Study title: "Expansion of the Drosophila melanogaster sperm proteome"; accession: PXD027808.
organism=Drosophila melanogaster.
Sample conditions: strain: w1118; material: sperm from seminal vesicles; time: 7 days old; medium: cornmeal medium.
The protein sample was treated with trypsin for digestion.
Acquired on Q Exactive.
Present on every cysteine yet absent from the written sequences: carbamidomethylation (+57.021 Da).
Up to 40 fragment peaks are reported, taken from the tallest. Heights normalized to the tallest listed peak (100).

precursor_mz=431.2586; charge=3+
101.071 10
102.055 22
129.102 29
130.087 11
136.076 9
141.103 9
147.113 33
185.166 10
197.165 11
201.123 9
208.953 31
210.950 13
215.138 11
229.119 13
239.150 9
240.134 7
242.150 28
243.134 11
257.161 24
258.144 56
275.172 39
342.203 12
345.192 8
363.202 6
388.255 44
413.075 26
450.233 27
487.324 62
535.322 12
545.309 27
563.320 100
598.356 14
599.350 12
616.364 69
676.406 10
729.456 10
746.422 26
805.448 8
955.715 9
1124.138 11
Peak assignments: y1 +K (147.113), y2 +Q (275.172), y3 +I (388.255), y4 +V (487.324), y5 +E (616.364), y6 +L (729.456), b3 +KAY (363.202), b4 +S (450.233), b5 +L (563.320), b6 +L (676.406), b7 +E (805.448), y1-H2O (129.102), y1-NH3 (130.087), y2-H2O (257.161), y2-NH3 (258.144), y5-H2O (598.356), b3-H2O (345.192), b5-H2O (545.309), a5 (535.322), SL internal (201.123), LE-CO internal (215.138), EV internal (229.119), IQ internal (242.150), LE internal (243.134), LEV internal (342.203), imm. Q (101.071), imm. E (102.055), imm. Y (136.076)
Candidate: KAYSLLEVIQK (confidence 99%)
Modifications: none
Mass error: -0.6 ppm
Explained intensity: 80%
Bond coverage: 8 of 10
Protein match: Dynein axonemal heavy chain 7 (Dhc36C, A0A6H2EJG3)
Organism: Drosophila melanogaster
Precursor neutral mass: 1290.754 Da
Order not fixed by the main ion series: K1-Y3